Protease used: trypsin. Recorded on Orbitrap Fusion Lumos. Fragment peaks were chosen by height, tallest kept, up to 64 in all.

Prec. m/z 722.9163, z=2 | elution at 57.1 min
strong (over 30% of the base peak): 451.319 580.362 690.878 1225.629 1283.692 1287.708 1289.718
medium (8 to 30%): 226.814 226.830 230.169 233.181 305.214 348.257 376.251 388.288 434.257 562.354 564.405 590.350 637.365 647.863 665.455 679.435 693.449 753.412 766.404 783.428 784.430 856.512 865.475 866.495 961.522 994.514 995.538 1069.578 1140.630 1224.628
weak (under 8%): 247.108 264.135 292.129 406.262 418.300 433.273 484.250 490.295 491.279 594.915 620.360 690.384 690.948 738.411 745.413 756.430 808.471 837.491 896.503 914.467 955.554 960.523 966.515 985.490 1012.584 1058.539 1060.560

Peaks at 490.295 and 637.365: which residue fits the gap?
Difference 147.070, in line with phenylalanine (F) (residue mass 147.068).

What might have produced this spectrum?
1. [TMTpro]-AGGFEVEK[TMTpro], probability 99%

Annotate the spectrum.
305.214 [intact tag]; 348.257 [a1]; 376.251 [b1]; 433.273 [b2]; 451.319 [y1]; 490.295 [b3]; 562.354 [y2-H2O]; 580.362 [y2]; 637.365 [b4]; 679.435 [y3]; 738.411 [a5]; 766.404 [b5]; 808.471 [y4]; 865.475 [b6]; 955.554 [y5]; 966.515 [a7]; 994.514 [b7]; 995.538 [y6-NH3]; 1069.578 [y7]